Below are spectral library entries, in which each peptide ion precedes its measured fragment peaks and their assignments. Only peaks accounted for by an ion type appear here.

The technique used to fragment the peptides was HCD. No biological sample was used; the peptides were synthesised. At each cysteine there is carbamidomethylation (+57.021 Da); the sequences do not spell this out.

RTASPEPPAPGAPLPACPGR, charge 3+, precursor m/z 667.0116
155.082 112 PG internal
169.098 23 PA internal
173.092 21 TA internal
183.150 124 PL-CO internal
211.144 122 PL internal
226.119 276 APG internal
266.150 150 PPA internal
321.663 18 b(6)²⁺
323.170 26 PAPG internal
329.159 296 y(6)²⁺
329.194 40 b(3)
370.190 157 b(7)²⁺
416.226 47 b(4)
418.717 159 b(8)²⁺
420.226 79 PPAPG internal
434.229 276 y(8)²⁺
436.256 103 PGAPL internal
445.233 21 b(9)-H2O²⁺
454.236 148 b(9)²⁺
469.747 38 y(9)²⁺
489.223 44 y(4)
491.263 50 PPAPGA internal
502.762 61 b(10)²⁺
522.270 28 b(11)-H2O²⁺
531.273 182 b(11)²⁺
546.785 733 y(11)²⁺
557.785 22 b(12)-H2O²⁺
566.791 199 b(12)²⁺
614.324 40 a(6)
615.319 115 b(13)²⁺
642.321 755 b(6)
657.314 853 y(6)
661.011 53 prec-H2O³⁺
661.342 88 prec-NH3³⁺
671.860 68 b(14)²⁺
679.356 415 y(14)²⁺
739.374 57 b(7)
770.398 60 y(7)
867.451 965 y(8)
879.470 128 a(9)
889.452 83 b(9)-H2O
907.464 999 b(9)
995.513 77 y(10)
1061.537 56 b(11)
1092.564 290 y(11)
1104.583 45 a(12)
1132.577 332 b(12)
1260.655 29 y(13)
1342.706 47 b(14)
Confidence: near certain, 99%

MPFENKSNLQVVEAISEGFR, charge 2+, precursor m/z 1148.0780
120.080 157 F immonium
175.118 166 y(1)
201.105 153 a(2)
217.132 132 PF-CO internal
229.099 90 b(2)
243.145 101 NK internal
245.129 111 PF internal
358.157 158 b(3)-H2O
374.171 243 PFE internal
376.169 313 b(3)
379.209 471 y(3)
488.216 112 PFEN internal
505.210 306 b(4)
508.242 151 y(4)
595.283 618 y(5)
616.309 157 PFENK internal
619.255 305 b(5)
708.374 222 y(6)
747.350 383 b(6)
779.405 529 y(7)
834.386 140 b(7)
838.951 157 y(15)²⁺
887.466 86 y(16)-NH3²⁺
895.974 132 y(16)²⁺
896.472 173 y(16)²⁺ 13C
908.449 633 y(8)
948.437 86 b(8)
960.508 93 y(17)²⁺
1007.514 698 y(9)
1034.019 110 y(18)²⁺
1034.525 192 y(18)²⁺ 13C
1061.501 201 b(9)
1074.040 120 y(19)-NH3²⁺
1082.549 336 y(19)²⁺
1106.586 579 y(10)
1139.572 999 prec-NH3²⁺
1234.640 757 y(11)
1288.638 128 b(11)
1347.725 289 y(12)
1461.777 478 y(13)
1531.789 95 y(14)-NH3
1548.805 980 y(14)
1700.874 108 b(15)
1790.950 133 y(16)
Confidence: near certain, 99%

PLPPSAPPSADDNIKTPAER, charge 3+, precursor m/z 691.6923
167.081 17 PS-H2O internal
175.119 45 y(1)
183.149 95 a(2)
185.092 16 PS internal
195.113 17 PP internal
211.144 79 b(2)
238.119 29 PSA-H2O internal
256.130 24 PSA internal
282.146 20 PPS internal
351.202 25 y(6)²⁺
353.182 98 PPSA internal
464.763 29 y(8)²⁺
468.212 20 PPSAD internal
472.252 115 y(4)
522.282 41 y(9)²⁺
573.301 135 y(5)
583.237 15 PPSADD internal
589.296 124 y(17)³⁺
621.647 999 y(18)³⁺
701.393 127 y(6)
707.354 70 y(13)²⁺
746.884 27 y(14)-H2O²⁺
747.371 28 y(14)-NH3²⁺
755.879 462 y(14)²⁺
791.398 55 y(15)²⁺
814.474 18 y(7)
834.915 51 y(16)²⁺
874.426 22 y(17)-H2O²⁺
883.438 138 y(17)²⁺
928.522 17 y(8)
931.969 123 y(18)²⁺
1043.538 15 y(9)
1413.683 26 y(13)
1510.757 17 y(14)
Confidence: near certain, 99%

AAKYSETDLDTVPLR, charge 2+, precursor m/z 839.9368
175.119 87 y(1)
271.178 259 b(3)
385.256 999 y(3)
416.226 95 b(4)-H2O
434.239 356 b(4)
484.327 86 y(4)
521.272 113 b(5)
585.374 332 y(5)
650.318 181 b(6)
700.398 166 y(6)
751.368 80 b(7)
768.900 533 y(13)²⁺
813.487 187 y(7)
830.929 514 prec-H2O²⁺
831.430 729 prec-NH3²⁺
866.393 198 b(8)
928.510 176 y(8)
979.478 131 b(9)
1029.568 306 y(9)
1094.494 206 b(10)
1158.601 119 y(10)
1195.557 61 b(11)
1245.634 549 y(11)
1277.613 54 b(12)-NH3
1294.622 418 b(12)
1408.696 418 y(12)
Confidence: near certain, 99%

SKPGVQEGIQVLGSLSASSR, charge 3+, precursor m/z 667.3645
171.112 32 GI internal
173.128 30 SL-CO internal
175.120 44 y(1)
183.113 41 SL-H2O internal
198.124 30 b(2)-H2O
200.138 25 VQ-CO internal
201.124 71 SL internal
216.134 184 b(2)
226.155 22 KP internal
228.134 33 VQ internal
254.150 30 PGV internal
299.171 23 b(6)²⁺
349.185 48 y(3)
382.205 52 PGVQ internal
420.220 99 y(4)
469.278 27 b(5)
503.771 39 b(10)-H2O²⁺
504.262 36 b(10)-NH3²⁺
507.252 336 y(5)
512.775 64 b(10)²⁺
562.312 47 b(11)²⁺
620.336 115 y(6)
698.385 28 a(7)
707.369 185 y(7)
726.380 23 b(7)
746.381 72 y(8)-H2O
747.370 41 y(8)-NH3
764.390 999 y(8)
783.400 49 b(8)
859.468 36 y(9)-H2O
877.475 323 y(9)
896.479 122 b(9)
976.543 117 y(10)
1024.541 158 b(10)
1104.602 31 y(11)
1123.610 114 b(11)
Confidence: near certain, 99%

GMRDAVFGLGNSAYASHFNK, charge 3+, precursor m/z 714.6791
110.072 141 H immonium
120.081 281 F immonium
129.102 440 y(1)-H2O
136.076 289 Y immonium
147.114 249 y(1)
261.158 180 y(2)
408.228 127 y(3)
433.713 121 y(7)²⁺
469.230 128 y(8)²⁺
512.747 156 y(9)²⁺
545.285 144 y(4)
569.772 123 y(10)²⁺
594.295 184 b(12)-H2O²⁺
594.788 164 b(12)-NH3²⁺
598.281 258 y(11)²⁺
603.289 325 b(12)²⁺
630.300 526 b(6)
632.313 352 y(5)
683.341 123 y(13)²⁺
686.328 273 y(6)-NH3
703.346 709 y(6)
708.683 638 prec-H2O³⁺
709.005 999 prec-NH3³⁺
777.372 272 b(7)
834.394 644 b(8)
848.408 126 y(7)-H2O
849.411 128 y(7)-H2O 13C
866.414 851 y(7)
937.457 491 y(8)
947.482 363 b(9)
1004.499 263 b(10)
1024.489 349 y(9)
1138.526 144 y(10)
1195.550 317 y(11)
Confidence: near certain, 99%